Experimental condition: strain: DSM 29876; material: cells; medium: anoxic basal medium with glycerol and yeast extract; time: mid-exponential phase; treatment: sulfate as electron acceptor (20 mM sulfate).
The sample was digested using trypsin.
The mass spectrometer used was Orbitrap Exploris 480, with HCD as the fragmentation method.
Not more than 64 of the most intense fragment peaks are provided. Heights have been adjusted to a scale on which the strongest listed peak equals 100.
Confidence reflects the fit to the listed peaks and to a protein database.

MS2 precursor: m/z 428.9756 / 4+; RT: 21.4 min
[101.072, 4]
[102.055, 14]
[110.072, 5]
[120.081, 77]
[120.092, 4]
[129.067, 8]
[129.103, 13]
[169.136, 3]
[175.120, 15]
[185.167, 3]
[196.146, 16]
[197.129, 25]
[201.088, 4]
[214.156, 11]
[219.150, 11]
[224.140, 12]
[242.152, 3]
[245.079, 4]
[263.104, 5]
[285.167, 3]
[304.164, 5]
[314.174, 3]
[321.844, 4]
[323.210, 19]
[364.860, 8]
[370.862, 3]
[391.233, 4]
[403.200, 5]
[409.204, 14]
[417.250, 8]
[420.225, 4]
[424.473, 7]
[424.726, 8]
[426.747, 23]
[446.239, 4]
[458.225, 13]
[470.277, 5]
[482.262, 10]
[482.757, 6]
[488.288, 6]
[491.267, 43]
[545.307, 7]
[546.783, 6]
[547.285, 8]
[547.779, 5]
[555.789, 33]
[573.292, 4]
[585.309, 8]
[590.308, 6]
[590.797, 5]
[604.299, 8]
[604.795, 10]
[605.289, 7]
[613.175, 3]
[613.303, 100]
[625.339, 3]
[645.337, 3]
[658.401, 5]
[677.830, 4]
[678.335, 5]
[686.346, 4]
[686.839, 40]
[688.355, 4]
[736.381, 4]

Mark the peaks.
175.12 y1, 304.16 y2, 417.25 y3, 625.34 y5, 391.23 y6 2+, 426.75 y7 2+, 491.27 y8 2+, 555.79 y9 2+, 370.86 y9 3+, 686.84 y11 2+, 458.23 y11 3+, 736.38 y12 2+, 242.15 b2, 488.29 b4, 613.30 b10 2+, 409.20 b10 3+, 482.26 y8-H2O 2+, 482.76 y8-NH3 2+, 546.78 y9-H2O 2+, 547.29 y9-NH3 2+, 677.83 y11-H2O 2+, 678.34 y11-NH3 2+, 224.14 b2-H2O, 323.21 b3-H2O, 470.28 b4-H2O, 585.31 b5-H2O, 604.30 b10-H2O 2+, 604.80 b10-NH3 2+, 101.07 a1, 214.16 a2, 424.47 precursor-H2O 4+, 424.73 precursor-NH3 4+, 201.09 internal EA, 245.08 internal N[+0.9840]E, 263.10 internal FN[+0.9840], 314.17 internal ALE, 102.06 imm(E), 110.07 imm(H), 120.08 imm(F)

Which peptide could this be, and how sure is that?
QIVFN[+0.9840]EEARHALER
Confidence: 99%
Other candidates: none close

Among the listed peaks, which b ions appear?
b2, b4 and b10.

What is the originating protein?
Chaperonin GroEL (groEL, A0A8S0XW11), residues 4 to 17.